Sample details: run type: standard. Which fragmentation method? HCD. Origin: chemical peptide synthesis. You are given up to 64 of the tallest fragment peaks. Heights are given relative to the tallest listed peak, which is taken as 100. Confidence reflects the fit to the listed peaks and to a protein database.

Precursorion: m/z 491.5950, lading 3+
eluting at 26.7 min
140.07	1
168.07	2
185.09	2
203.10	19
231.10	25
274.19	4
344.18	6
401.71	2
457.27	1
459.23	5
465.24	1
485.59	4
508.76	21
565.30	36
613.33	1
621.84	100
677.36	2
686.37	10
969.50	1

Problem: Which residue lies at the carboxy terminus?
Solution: Arginine, symbol R.

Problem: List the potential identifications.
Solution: TELLVDRENEVR
Confidence in the match: near certain, 99%

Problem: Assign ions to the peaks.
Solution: 274.19 -> y2 +VR, 401.71 -> y6++, 459.23 -> y7++ +D, 508.76 -> y8++ +V, 565.30 -> y9++ +L, 621.84 -> y10++ +L, 686.37 -> y11++ +E, 231.10 -> b2 +TE, 344.18 -> b3 +L, 457.27 -> b4 +L, 613.33 -> y10-NH3++, 677.36 -> y11-H2O++, 203.10 -> a2, 485.59 -> precursor-H2O+++

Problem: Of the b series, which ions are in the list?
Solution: b2, b3 and b4.

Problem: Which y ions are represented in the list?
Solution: y2, y6, y7, y8, y9, y10 and y11.

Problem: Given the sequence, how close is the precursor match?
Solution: Since the calculated m/z is 491.5950, the error works out to +0.1 ppm.